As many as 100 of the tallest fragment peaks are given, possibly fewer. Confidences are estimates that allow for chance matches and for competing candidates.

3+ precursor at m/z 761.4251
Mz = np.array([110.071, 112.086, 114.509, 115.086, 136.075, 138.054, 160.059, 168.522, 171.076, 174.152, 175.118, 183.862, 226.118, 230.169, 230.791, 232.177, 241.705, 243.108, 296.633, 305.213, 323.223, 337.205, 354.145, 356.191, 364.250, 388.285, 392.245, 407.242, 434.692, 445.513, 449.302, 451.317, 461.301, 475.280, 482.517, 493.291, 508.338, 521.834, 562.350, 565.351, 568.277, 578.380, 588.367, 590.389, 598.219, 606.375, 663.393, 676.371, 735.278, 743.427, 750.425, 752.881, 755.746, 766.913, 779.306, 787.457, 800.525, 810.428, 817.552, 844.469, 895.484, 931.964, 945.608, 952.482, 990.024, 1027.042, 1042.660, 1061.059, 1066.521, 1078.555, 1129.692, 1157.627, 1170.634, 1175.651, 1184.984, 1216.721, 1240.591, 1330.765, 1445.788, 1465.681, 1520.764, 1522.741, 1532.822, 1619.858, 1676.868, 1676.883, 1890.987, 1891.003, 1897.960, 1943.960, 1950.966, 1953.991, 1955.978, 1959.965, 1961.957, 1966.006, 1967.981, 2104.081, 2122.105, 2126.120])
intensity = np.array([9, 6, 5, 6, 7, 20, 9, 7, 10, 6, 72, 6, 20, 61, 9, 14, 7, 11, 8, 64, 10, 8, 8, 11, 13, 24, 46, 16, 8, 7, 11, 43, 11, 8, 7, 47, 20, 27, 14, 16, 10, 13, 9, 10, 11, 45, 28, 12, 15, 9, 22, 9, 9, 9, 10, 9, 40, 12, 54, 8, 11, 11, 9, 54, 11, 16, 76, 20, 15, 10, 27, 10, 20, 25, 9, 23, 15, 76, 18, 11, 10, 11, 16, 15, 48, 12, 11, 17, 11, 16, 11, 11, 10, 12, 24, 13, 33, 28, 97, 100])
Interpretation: [TMTpro]-STIGSSDNSSPQPLK[TMTpro]R
Match confidence: very strong
Mods: a TMTpro tag on the N-terminus and a TMTpro tag on K15; Chemical formula: C84[13C]14H166N24[15N]4O33; Mass error: +0.5 ppm; Share of listed intensity explained: 47%; Bond coverage: 13 of 15; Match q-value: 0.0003; Residues the ladder does not order: P13-K15
Fragment matches:
  112.09 imm. R-NH3
  175.12 y1
  226.12 internal PQ
  305.21 tag ion
  364.25 a1
  392.25 b1
  475.28 b2-H2O
  493.29 b2
  521.83 y6++
  565.35 y7++
  578.38 a3
  588.37 b3-H2O
  590.39 y2-NH3
  606.38 b3
  663.39 b4
  750.43 b5
  755.75 p-NH3+++
  766.91 y11++
  800.53 y4-NH3
  810.43 y12++
  817.55 y4
  895.48 y14++
  945.61 y5
  952.48 b7
  1042.66 y6
  1066.52 b8
  1129.69 y7
  1216.72 y8
  1240.59 b10
  1330.77 y9
  1445.79 y10
  1465.68 b12
  1532.82 y11
  1619.86 y12
  1676.88 y13
  1891.00 y15

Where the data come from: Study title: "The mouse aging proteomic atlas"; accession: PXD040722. Sample from Mus musculus. Sample conditions: strain: C57BL/6J; genotype: wild type; mixed in run: ages 6, 15, 24 and 30 months. Protease: trypsin. Instrument: Orbitrap Fusion Lumos.